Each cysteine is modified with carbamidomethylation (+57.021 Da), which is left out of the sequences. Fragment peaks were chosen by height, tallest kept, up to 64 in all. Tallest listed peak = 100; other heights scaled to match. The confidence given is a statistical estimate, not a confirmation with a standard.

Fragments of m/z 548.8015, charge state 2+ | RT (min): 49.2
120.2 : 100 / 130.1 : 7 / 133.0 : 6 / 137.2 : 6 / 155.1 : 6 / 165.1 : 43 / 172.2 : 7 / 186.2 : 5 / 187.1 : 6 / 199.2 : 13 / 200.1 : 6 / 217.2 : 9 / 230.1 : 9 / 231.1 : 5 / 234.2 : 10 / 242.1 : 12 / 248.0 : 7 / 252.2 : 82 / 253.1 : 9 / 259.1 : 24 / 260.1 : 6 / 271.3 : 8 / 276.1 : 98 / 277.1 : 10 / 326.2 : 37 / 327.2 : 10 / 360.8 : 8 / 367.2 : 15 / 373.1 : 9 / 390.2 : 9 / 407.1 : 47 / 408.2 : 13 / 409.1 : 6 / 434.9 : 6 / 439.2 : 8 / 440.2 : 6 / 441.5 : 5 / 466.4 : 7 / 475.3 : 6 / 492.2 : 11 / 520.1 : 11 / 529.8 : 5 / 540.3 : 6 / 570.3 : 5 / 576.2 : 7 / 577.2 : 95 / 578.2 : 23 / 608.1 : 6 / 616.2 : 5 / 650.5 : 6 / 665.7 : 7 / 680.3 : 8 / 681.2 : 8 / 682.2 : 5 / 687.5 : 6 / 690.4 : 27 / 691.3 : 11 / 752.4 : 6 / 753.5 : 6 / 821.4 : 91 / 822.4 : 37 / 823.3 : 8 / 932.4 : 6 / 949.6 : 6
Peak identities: 155.1 is y1, 252.2 is y2, 367.2 is y3, 577.2 is y5, 690.4 is y6, 821.4 is y7, 949.6 is y8, 475.3 is y8++, 276.1 is b2, 407.1 is b3, 520.1 is b4, 234.2 is y2-H2O, 259.1 is b2-NH3, 390.2 is b3-NH3, 248.0 is a2, 492.2 is a4, 408.2 is b3 isotope, 578.2 is y5 isotope, 691.3 is y6 isotope, 822.4 is y7 isotope
Rank 1: FQMIPLDPK[Label:13C(6)15N(2)]
Probability: 0.99
Competing matches: -
Modifications: a heavy SILAC label on K9 | Theoretical neutral mass: 1095.5878 Da | Mass error: +0.6 ppm | Measured neutral mass: 1095.588 Da

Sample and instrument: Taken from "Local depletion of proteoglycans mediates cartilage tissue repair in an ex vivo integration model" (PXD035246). The sample is from Sus scrofa domesticus. Experimental condition: material: articular cartilage explant; medium: SILAC DMEM with 10% dialyzed FBS, heavy arginine and lysine. Peptides were produced with trypsin as the protease. Data were collected with HCD fragmentation on Orbitrap Fusion Lumos. MS2 resolution: low (0.5 m/z tolerance).